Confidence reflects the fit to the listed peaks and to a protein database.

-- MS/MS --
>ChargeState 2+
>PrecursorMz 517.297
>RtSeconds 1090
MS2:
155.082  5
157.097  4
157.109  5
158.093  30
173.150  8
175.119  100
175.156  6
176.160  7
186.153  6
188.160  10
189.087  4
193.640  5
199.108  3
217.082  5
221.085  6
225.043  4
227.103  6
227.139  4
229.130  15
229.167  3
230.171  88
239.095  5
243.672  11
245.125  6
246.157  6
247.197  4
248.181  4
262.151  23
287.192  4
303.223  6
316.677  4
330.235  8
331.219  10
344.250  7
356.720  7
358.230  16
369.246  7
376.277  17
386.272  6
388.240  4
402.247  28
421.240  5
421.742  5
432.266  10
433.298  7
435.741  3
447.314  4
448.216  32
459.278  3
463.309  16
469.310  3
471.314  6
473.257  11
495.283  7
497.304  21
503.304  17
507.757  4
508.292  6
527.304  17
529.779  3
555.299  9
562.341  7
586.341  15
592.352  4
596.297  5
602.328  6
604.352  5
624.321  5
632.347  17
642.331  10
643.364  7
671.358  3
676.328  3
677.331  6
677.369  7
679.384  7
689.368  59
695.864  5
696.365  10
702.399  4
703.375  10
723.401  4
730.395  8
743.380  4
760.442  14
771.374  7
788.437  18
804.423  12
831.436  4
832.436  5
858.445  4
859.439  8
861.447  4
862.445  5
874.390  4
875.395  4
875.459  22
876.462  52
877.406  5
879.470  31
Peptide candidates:
#1 (+229.16)-TTAEGVAR - 99%
Modifications: a TMT 6/10/11-plex tag on the N-terminus | Bonds covered: 7 of 7 | Order not shown by the fragments: none
Annotated peaks:
- y1-H2O, 157.109
- y1-NH3, 158.093
- y1, 175.119
- y2-NH3, 229.130
- whole tag, 230.171
- y2, 246.157
- a1, 303.223
- b1, 331.219
- y4, 402.247
- b2, 432.266
- b3, 503.304
- parent-H2O²⁺, 508.292
- y6, 602.328
- a4, 604.352
- b4, 632.347
- b5-H2O, 671.358
- b5, 689.368
- y7, 703.375
- a6, 760.442
- b6, 788.437

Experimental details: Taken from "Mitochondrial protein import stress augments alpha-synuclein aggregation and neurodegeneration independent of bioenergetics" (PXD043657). The sample derives from Mus musculus. Recorded for this sample: material: spinal cord, Triton X-100 insoluble fraction; extract: 0.5% Triton X-100 insoluble fraction. The peptides result from digestion with trypsin. These spectra were measured on Orbitrap Fusion Lumos.